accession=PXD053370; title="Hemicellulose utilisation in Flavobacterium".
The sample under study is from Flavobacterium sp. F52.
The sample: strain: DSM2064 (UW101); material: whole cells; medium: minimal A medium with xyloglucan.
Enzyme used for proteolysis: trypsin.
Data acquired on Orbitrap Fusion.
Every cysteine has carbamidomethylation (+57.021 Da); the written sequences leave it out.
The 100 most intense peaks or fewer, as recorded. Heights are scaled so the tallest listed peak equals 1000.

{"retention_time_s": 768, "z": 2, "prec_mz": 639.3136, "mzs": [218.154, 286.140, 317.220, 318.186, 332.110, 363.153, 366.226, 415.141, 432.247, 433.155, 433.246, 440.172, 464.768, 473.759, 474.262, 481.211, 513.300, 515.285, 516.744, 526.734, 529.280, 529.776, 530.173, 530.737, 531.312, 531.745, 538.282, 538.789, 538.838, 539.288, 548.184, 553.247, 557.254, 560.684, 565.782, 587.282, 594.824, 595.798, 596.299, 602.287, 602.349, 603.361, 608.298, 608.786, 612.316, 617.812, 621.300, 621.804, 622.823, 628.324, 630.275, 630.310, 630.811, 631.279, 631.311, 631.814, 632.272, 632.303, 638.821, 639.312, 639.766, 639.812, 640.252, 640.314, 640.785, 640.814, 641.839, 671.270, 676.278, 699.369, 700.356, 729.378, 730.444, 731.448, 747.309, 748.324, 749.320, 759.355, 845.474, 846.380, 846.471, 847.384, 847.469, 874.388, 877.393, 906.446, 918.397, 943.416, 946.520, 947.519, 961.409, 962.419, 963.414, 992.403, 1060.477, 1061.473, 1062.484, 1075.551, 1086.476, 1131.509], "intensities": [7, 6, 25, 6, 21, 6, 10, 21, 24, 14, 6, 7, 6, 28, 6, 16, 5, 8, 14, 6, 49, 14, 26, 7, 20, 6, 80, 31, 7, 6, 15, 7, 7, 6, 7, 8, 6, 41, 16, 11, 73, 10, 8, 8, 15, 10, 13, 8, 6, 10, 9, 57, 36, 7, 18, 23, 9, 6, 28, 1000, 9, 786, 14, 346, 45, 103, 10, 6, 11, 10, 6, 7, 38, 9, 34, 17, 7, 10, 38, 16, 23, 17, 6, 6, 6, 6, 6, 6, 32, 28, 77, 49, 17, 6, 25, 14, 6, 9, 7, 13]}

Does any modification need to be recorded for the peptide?
None to report.

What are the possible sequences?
{"SDETDKAVDVAK": 0.99}

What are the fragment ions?
218.154 = y2+ | 317.220 = y3+ | 432.247 = y4+ | 531.312 = y5+ | 602.349 = y6+ | 730.444 = y7+ | 845.474 = y8+ | 946.520 = y9+ | 473.759 = y9++ | 1075.551 = y10+ | 538.282 = y10++ | 595.798 = y11++ | 332.110 = b3+ | 433.155 = b4+ | 548.184 = b5+ | 676.278 = b6+ | 747.309 = b7+ | 846.380 = b8+ | 961.409 = b9+ | 481.211 = b9++ | 1060.477 = b10+ | 530.737 = b10++ | 1131.509 = b11+ | 513.300 = y5-H2O+ | 529.280 = y10-H2O++ | 587.282 = y11-NH3++ | 415.141 = b4-H2O+ | 530.173 = b5-H2O+ | 943.416 = b9-H2O+ | 557.254 = b11-H2O++ | 630.310 = precursor-H2O++ | 639.312 = precursor++ | 286.140 = internal AVD | 433.246 = y4+ M+1 | 474.262 = y9++ M+1 | 538.789 = y10++ M+1 | 539.288 = y10++ M+2 | 596.299 = y11++ M+1 | 630.811 = precursor-H2O++ M+1 | 631.311 = precursor-H2O++ M+2 | 631.814 = precursor-H2O++ M+3 | 639.812 = precursor++ M+1 | 640.314 = precursor++ M+2 | 640.814 = precursor++ M+3 | 731.448 = y7+ M+1 | 846.471 = y8+ M+1 | 847.469 = y8+ M+2 | 947.519 = y9+ M+1 | 962.419 = b9+ M+1 | 963.414 = b9+ M+2 | 1061.473 = b10+ M+1 | 1062.484 = b10+ M+2